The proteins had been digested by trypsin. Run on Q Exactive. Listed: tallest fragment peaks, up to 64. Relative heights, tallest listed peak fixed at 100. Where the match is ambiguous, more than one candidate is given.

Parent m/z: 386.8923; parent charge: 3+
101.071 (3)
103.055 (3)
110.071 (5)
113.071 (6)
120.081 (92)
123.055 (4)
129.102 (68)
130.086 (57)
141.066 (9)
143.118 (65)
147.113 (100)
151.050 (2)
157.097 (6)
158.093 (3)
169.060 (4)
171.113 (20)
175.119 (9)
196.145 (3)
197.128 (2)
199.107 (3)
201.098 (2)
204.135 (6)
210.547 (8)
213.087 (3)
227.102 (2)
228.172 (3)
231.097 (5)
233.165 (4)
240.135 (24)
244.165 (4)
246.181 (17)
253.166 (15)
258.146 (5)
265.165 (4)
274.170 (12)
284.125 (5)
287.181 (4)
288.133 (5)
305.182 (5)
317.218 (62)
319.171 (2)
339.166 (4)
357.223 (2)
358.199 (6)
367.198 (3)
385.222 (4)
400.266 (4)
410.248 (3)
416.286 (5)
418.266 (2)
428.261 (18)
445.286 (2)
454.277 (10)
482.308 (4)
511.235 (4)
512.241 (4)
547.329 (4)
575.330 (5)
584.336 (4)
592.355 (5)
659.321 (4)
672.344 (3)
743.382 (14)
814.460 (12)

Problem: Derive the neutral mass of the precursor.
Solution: (m/z − 1.00728) × 3 = 1157.655 Da.

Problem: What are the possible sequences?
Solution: LRGTFN[Ammonia-loss]AVAVK - probable

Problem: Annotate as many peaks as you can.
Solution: {"y1+": 147.113, "y2+": 246.181, "y3+": 317.218, "y4+": 416.286, "y5++": 244.165, "y6+": 584.336, "b4+": 428.261, "b5+": 575.330, "b6+": 672.344, "b7+": 743.382, "y1-H2O+": 129.102, "y1-NH3+": 130.086, "y2-H2O+": 228.172, "b2-NH3+": 253.166, "b4-H2O+": 410.248, "a4+": 400.266, "internal-N[Ammonia-loss]A-CO": 141.066, "internal-AV-CO": 143.118, "internal-N[Ammonia-loss]A": 169.060, "internal-AV": 171.113, "internal-N[Ammonia-loss]AVA": 339.166, "imm F": 120.081}